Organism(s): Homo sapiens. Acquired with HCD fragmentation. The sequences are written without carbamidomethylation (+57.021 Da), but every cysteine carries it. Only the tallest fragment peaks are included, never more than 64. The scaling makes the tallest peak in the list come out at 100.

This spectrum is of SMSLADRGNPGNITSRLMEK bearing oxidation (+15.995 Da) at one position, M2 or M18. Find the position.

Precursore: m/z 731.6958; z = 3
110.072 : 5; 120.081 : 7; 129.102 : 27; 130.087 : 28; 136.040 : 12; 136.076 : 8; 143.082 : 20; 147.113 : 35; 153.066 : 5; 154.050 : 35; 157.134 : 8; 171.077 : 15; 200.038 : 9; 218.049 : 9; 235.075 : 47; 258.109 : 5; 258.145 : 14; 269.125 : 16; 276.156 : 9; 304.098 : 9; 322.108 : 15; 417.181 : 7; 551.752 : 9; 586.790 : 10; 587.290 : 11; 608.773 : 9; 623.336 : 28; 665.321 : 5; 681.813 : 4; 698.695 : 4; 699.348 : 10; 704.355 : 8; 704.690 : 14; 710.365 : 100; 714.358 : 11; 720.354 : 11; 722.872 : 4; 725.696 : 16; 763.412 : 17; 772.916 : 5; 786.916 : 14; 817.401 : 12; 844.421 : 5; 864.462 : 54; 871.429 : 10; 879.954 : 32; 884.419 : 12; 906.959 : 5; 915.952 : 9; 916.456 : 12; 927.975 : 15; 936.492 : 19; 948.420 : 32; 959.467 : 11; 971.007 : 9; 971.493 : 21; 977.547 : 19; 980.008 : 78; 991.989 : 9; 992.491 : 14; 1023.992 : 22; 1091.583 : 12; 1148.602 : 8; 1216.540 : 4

Ion(s) b2 at 235.075, y7 at 864.462 and y18(2+) at 980.008: match for M2, no match for M18. M2 is the modified position, so the peptide reads SM[Oxidation]SLADRGNPGNITSRLMEK.

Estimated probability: 0.99
Assigned peaks: 147.113 = y1, 276.156 = y2, 763.412 = y6, 864.462 = y7, 977.547 = y8, 1091.583 = y9, 1148.602 = y10, 623.336 = y11(2+), 786.916 = y14(2+), 879.954 = y16(2+), 936.492 = y17(2+), 980.008 = y18(2+), 235.075 = b2, 322.108 = b3, 948.420 = b9, 551.752 = b11(2+), 1216.540 = b12, 608.773 = b12(2+), 665.321 = b13(2+), 959.467 = b18(2+), 1023.992 = b19(2+), 129.102 = y1-H2O, 130.087 = y1-NH3, 258.145 = y2-H2O, 871.429 = y16-NH3(2+), 927.975 = y17-NH3(2+), 971.007 = y18-H2O(2+), 971.493 = y18-NH3(2+), 171.077 = b2-CH4SO, 258.109 = b3-CH4SO, 304.098 = b3-H2O, 417.181 = b4-H2O, 884.419 = b9-CH4SO, 710.365 = precursor-CH4SO(3+), 725.696 = precursor-H2O(3+), 269.125 = GNP internal